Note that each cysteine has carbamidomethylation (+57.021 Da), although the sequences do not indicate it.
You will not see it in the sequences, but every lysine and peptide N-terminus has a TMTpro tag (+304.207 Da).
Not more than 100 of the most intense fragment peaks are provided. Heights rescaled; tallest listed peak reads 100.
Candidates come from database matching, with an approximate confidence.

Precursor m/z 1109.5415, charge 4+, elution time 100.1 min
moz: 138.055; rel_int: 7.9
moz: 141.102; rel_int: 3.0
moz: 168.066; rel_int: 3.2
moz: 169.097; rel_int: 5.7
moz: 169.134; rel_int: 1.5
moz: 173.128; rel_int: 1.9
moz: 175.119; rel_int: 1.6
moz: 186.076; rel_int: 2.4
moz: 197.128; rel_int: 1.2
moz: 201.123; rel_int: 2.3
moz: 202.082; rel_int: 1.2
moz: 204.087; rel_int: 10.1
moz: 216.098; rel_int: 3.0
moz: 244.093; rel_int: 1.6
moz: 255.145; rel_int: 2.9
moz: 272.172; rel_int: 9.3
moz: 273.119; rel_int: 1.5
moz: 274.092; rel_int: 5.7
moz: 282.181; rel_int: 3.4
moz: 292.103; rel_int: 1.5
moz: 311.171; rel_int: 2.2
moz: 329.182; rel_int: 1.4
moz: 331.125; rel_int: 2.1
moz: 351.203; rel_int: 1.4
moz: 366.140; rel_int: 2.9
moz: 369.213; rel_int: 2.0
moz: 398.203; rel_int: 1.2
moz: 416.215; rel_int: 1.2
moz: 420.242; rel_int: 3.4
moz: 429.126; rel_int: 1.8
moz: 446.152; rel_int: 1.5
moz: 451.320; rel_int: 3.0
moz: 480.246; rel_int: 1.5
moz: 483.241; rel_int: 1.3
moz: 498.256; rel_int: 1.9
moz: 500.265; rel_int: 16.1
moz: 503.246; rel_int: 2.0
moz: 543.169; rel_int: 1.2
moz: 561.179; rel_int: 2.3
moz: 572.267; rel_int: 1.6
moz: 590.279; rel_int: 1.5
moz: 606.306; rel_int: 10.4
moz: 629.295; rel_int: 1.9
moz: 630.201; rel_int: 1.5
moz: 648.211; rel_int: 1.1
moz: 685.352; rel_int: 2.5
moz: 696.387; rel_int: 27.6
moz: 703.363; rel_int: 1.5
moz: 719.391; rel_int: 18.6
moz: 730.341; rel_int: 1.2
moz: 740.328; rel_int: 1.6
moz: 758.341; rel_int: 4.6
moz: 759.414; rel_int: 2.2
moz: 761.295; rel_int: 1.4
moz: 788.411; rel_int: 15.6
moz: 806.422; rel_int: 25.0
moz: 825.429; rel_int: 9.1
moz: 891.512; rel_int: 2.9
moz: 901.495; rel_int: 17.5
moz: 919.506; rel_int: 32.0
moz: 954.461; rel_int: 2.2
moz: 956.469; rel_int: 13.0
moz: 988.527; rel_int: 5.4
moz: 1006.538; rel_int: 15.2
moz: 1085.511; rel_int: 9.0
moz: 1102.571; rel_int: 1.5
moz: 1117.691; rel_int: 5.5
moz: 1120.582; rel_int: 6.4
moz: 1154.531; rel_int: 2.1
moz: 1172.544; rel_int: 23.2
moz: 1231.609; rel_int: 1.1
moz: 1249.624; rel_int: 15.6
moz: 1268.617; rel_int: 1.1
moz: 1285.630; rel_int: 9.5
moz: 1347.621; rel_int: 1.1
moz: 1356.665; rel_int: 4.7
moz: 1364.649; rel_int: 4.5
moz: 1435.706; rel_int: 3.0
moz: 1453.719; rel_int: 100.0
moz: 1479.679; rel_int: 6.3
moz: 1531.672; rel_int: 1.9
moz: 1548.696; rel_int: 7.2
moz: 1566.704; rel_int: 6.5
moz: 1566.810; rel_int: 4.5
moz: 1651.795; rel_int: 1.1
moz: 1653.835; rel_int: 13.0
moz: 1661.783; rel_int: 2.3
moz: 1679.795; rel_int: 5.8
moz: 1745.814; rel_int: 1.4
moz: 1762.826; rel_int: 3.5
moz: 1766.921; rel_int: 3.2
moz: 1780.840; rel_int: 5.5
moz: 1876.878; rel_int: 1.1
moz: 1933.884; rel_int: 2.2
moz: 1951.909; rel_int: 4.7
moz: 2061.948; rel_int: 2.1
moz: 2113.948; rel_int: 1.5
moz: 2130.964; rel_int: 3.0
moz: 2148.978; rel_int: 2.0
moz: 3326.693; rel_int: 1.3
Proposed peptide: DGELSISNEDDSLTNGQSLSSSQLSLPALSEMEPVPMPR
Match confidence: confident
Modifications: only the fixed ones
Calculated mass: 4434.1379 Da
Explained intensity: 86%
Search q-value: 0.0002
Assignments:
y13	1453.719
b6	919.506
y6	696.387
b5	806.422
y10	1172.544
b4	719.391
b6-H2O	901.495
y4	500.265
b5-H2O	788.411
b9	1249.624
b7	1006.538
y15	1653.835
y8	956.469
b3	606.306
y11	1285.630
y2	272.172
y7	825.429
y9	1085.511
b12-H2O	1548.696
b12	1566.704
b8	1120.582
b11	1479.679
b13	1679.795
internal PA	169.097
b14	1780.840
b7-H2O	988.527
b16	1951.909
y12	1356.665
y14	1566.810
b10	1364.649
b14-H2O	1762.826
b1	420.242
internal LPA	282.181
y16	1766.921
y13-H2O	1435.706
internal TN	216.098
internal PA-CO	141.102
a6	891.512
y2-NH3	255.145
b13-H2O	1661.783
internal LS	201.123
b16-H2O	1933.884
internal LTN-H2O	311.171
b17-H2O	2061.948
y10-H2O	1154.531
internal SNE	331.125
b18-H2O	2148.978
internal SLPA	369.213
internal PALSE	498.256
internal PALSEM	629.295
internal LS-CO	173.128
internal NE	244.093
y1	175.119
internal PV-CO	169.134
internal TNG	273.119
internal SNED	446.152
b8-H2O	1102.571
internal LTN	329.182
y4-NH3	483.241
internal SN	202.082
internal SLTN	416.215
internal PV	197.128
b9-H2O	1231.609
b15-H2O	1876.878
b10-NH3	1347.621
a13	1651.795

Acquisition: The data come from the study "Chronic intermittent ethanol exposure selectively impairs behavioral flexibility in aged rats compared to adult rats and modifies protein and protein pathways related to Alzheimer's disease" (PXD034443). The material is from Rattus norvegicus. Conditions of this sample: material: hippocampus; time: young adult (8 weeks old at start); tmt mix: ethanol gavage and water gavage rats; fraction: 16. Protein cleavage by trypsin. Run on Q Exactive HF.